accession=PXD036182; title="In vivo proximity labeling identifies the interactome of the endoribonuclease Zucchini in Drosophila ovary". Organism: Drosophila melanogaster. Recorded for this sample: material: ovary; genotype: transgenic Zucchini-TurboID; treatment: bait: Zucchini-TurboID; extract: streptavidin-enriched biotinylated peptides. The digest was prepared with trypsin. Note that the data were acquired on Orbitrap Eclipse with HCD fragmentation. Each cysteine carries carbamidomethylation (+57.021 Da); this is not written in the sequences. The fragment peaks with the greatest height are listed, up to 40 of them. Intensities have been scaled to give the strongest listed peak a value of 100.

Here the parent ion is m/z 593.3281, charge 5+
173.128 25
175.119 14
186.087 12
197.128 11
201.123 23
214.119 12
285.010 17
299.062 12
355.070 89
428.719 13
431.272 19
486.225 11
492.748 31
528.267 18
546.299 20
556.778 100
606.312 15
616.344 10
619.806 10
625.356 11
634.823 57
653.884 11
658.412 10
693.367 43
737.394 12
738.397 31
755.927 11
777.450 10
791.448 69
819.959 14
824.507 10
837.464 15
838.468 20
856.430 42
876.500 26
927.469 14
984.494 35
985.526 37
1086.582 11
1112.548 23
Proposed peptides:
1. KPVFSGIQKHIAFGAIGVGAGAYFDQKR (99%)
Modifications: none; Molecular formula: C138H212N38O35; Monoisotopic mass: 2961.5977 Da; Explained intensity: 62%; Source protein: NADH dehydrogenase [ubiquinone] 1 subunit C2 (ND-B14.5B, Q9VQM2); Residues: 48-75; Organism: Drosophila melanogaster; Precursor neutral mass: 2961.604 Da; Residues whose order the peaks leave open: K1-G6, I7-A12, F13-G14, Q26-K27
Explained peaks: {"175.119": "y1", "186.087": "int GAG", "197.128": "int PV", "214.119": "int GVG", "428.719": "y6^2", "431.272": "y3", "492.748": "y8^2", "528.267": "y9^2", "546.299": "y4", "556.778": "y10^2", "606.312": "y11^2", "616.344": "b6", "634.823": "y12^2", "653.884": "b12^2", "693.367": "y5", "755.927": "b14^2", "791.448": "b15^2", "856.430": "y6", "876.500": "b17^2", "927.469": "y7", "984.494": "y8", "1112.548": "y10"}